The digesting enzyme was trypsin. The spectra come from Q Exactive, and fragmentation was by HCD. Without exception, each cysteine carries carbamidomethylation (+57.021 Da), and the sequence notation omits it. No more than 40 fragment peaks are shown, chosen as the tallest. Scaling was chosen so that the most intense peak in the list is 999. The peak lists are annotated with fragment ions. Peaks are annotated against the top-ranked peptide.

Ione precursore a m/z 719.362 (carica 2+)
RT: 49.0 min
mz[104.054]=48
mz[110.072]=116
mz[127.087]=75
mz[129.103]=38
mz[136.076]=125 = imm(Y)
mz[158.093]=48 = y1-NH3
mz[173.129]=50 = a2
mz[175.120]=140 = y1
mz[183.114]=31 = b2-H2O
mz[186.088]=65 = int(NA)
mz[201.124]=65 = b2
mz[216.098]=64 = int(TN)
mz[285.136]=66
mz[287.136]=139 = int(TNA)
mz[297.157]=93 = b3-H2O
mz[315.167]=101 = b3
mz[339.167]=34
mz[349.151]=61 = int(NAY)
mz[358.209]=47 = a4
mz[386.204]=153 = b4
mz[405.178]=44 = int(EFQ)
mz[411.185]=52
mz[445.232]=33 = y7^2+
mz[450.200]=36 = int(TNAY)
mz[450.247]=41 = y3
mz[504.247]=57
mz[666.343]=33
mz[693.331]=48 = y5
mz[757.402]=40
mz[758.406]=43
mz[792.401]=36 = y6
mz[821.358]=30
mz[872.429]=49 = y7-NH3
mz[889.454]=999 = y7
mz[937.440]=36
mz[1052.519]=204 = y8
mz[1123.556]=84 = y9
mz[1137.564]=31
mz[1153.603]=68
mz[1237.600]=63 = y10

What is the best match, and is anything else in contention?
VTNAYPVNEFQR
Assignment confidence: 0.99

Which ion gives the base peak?
m/z 889.454 is due to y7, that is, the last 7 residues (PVNEFQR), charge 1+.

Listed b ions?
b2, b3 and b4.